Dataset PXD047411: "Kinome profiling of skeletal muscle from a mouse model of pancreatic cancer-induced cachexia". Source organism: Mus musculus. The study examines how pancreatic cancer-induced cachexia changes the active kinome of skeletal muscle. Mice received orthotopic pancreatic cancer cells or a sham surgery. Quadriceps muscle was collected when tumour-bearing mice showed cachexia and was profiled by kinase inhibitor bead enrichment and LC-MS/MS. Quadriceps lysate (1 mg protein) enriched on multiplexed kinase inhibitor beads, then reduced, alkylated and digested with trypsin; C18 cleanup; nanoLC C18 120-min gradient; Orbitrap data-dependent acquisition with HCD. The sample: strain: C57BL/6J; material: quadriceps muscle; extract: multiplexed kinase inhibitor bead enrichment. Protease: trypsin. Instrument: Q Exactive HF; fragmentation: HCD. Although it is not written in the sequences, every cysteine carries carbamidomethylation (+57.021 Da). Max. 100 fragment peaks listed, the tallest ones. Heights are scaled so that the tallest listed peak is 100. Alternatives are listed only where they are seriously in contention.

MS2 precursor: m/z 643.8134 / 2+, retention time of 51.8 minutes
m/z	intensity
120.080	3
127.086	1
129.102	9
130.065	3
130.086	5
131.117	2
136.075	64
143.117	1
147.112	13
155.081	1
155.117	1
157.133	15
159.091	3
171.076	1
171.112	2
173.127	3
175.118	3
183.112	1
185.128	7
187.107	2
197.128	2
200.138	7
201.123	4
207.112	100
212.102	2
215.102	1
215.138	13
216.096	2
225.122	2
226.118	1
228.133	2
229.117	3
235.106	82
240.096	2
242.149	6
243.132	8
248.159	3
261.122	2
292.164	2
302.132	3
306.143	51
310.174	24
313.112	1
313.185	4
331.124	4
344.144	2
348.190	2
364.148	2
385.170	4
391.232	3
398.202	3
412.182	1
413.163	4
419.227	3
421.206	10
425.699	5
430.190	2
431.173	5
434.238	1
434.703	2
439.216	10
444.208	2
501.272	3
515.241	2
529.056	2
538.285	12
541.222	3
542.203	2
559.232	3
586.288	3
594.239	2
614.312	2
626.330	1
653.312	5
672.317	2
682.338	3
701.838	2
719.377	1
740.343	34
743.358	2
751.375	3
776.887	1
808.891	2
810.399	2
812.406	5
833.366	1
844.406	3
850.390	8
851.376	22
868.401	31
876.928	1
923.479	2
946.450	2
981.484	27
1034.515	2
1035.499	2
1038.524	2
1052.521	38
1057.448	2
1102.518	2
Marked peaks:
147.112: y1
310.174: y2
439.216: y3
538.285: y4
653.312: y5
740.343: y6
868.401: y7
434.703: y7 2+
981.484: y8
1052.521: y9
235.106: b2
306.143: b3
419.227: b4
129.102: y1-H2O
130.086: y1-NH3
292.164: y2-H2O
421.206: y3-H2O
850.390: y7-H2O
851.376: y7-NH3
425.699: y7-H2O 2+
1034.515: y9-H2O
1035.499: y9-NH3
207.112: a2
391.232: a4
157.133: int(AL-CO)
185.128: int(AL)
187.107: int(DV-CO)
201.123: int(VE-CO)
215.102: int(DV)
216.096: int(QS)
229.117: int(VE)
242.149: int(LQ)
302.132: int(SDV)
313.112: int(QSD-H2O)
313.185: int(ALQ)
331.124: int(QSD)
344.144: int(DVE)
348.190: int(YAL)
430.190: int(QSDV)
431.173: int(SDVE)
444.208: int(LQSD)
136.075: imm(Y)
Sequence: AYALQSDVEYK
Assignment confidence: 99%
Modifications: none
Formula: C58H87N13O20
Calculated monoisotopic mass: 1285.6190 Da
Backbone bonds with an ion: 9 of 10
Organism: Mus musculus
Order taken from the database: A1-Y2